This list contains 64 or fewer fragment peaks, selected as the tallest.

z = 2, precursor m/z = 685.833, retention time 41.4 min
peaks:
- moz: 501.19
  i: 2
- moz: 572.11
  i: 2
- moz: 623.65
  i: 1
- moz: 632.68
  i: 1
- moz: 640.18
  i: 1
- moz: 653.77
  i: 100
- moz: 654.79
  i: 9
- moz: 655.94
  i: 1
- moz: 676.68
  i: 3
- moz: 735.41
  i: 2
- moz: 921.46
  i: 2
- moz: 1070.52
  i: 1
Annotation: 572.11 -> b4 | 735.41 -> b5 +Y | 921.46 -> b7 +GE | 676.68 -> parent-H2O^2
Peptide call: [+229.1629]-AAEAYGEQM[+15.9949]R
ID confidence: very likely, 90%
Not ruled out: none
Modifications: a TMT 6/10/11-plex tag on the N-terminus and oxidation on M9 | Theoretical neutral mass: 1369.6499 Da | Intensity explained: 7% | From protein: Coiled-coil domain-containing protein (DUF2037) (PAPYR_3287, A0ABQ8UQC3) | Species: Paratrimastix pyriformis | Residues whose order the peaks leave open: A1-A4, G6-E7, Q8-R10

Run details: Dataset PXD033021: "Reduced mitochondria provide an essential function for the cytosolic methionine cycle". The sample was obtained from Paratrimastix pyriformis. Sample conditions: material: cells; tmt channels: differential centrifugation subcellular fractions (LOPIT). The protease used was trypsin. Instrument and fragmentation method: Orbitrap Fusion, CID. Fragment m/z values are accurate only to about 0.5.